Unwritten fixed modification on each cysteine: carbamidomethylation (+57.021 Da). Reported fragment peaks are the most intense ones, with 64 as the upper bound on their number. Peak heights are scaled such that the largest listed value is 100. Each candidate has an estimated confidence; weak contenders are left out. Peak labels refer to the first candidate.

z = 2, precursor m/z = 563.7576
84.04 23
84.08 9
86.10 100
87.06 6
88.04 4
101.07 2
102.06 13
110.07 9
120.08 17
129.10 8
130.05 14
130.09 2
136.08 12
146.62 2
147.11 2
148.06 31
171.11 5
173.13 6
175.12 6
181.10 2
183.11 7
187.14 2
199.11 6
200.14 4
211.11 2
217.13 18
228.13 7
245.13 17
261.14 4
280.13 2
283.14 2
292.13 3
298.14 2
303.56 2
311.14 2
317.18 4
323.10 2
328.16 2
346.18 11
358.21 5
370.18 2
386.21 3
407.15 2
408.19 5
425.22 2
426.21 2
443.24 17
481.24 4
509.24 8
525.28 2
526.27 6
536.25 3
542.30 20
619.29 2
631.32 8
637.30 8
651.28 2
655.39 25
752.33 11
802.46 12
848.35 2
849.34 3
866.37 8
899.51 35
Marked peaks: 84.04 imm E-H2O; 86.10 imm L/I; 87.06 imm N; 88.04 imm D; 101.07 imm Q; 102.06 imm E; 120.08 imm F; 130.05 y_1-H2O; 136.08 imm Y; 148.06 y_1; 171.11 a_2; 181.10 b_2-H2O; 199.11 b_2; 200.14 internal NI-CO; 217.13 internal PF-CO; 228.13 internal NI; 245.13 internal PF; 261.14 y_2; 283.14 internal FY-CO; 292.13 internal YQ; 311.14 internal FY; 328.16 b_3-H2O; 346.18 b_3; 407.15 internal YQD; 408.19 internal PFY; 481.24 a_4; 509.24 b_4; 536.25 internal PFYQ; 619.29 b_5-H2O; 637.30 b_5; 651.28 internal PFYQD; 752.33 b_6; 848.35 b_7-H2O; 849.34 b_7-NH3; 866.37 b_7
Top candidate: TPFYQDNIE - 0.99
Modified residues: none
Calculated monoisotopic mass: 1125.4979 Da
Precursor error: +2.5 ppm
From protein: Uncharacterized protein (G4LUL7)
Species: Schistosoma mansoni
Measured neutral mass: 1125.501 Da
Residues the ladder does not order: T1-P2

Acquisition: The analysed material came from Schistosoma mansoni. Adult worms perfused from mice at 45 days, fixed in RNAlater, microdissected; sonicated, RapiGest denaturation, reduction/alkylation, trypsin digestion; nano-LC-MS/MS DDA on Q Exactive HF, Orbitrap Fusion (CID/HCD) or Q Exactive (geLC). Sample conditions: material: esophageal fragment; time: adult, 45 days after mouse infection. Protein digestion was performed with trypsin.